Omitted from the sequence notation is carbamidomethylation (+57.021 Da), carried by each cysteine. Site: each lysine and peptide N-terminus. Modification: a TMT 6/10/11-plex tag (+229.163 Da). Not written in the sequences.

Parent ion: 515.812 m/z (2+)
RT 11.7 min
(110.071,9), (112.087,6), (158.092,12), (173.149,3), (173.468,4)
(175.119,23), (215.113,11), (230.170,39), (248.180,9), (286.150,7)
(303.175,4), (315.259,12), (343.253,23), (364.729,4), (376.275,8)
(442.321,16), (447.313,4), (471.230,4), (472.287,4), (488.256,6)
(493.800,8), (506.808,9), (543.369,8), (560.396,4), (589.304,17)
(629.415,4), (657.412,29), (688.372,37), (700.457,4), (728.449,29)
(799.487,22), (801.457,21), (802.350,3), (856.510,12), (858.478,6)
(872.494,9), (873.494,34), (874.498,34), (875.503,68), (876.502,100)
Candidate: LVTNAAGR
Est. probability: 99%
Modifications: only the fixed ones
Chemical formula: C41[13C]4H80N13[15N]O13
Calculated mass: 1029.6134 Da
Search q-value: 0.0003
Protein: Uncharacterized protein (CTHT_0073040, G0SHQ9)
Assignments:
112.087 imm(R-NH3)
158.092 y1-NH3
175.119 y1
215.113 y2-NH3
230.170 cleaved tag
286.150 y3-NH3
303.175 y3
315.259 a1
343.253 b1
442.321 b2
471.230 y5-NH3
488.256 y5
506.808 precursor-H2O 2+
543.369 b3
589.304 y6
629.415 a4
657.412 b4
688.372 y7
700.457 a5
728.449 b5
799.487 b6
856.510 b7

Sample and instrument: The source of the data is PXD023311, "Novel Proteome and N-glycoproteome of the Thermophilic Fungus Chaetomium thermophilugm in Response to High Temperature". Organism(s): Thermochaetoides thermophila. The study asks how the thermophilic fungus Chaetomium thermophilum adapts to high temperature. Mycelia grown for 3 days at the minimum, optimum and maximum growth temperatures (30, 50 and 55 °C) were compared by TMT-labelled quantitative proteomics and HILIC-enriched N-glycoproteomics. The sample: strain: CGMCC 3.17990; material: mycelium; medium: CCM medium; time: 3 days growth; temperature: 30, 50 and 55 °C mixed in one TMT set; fraction: 6. Digestion: trypsin. Instrument: Q Exactive Plus; fragmentation: HCD.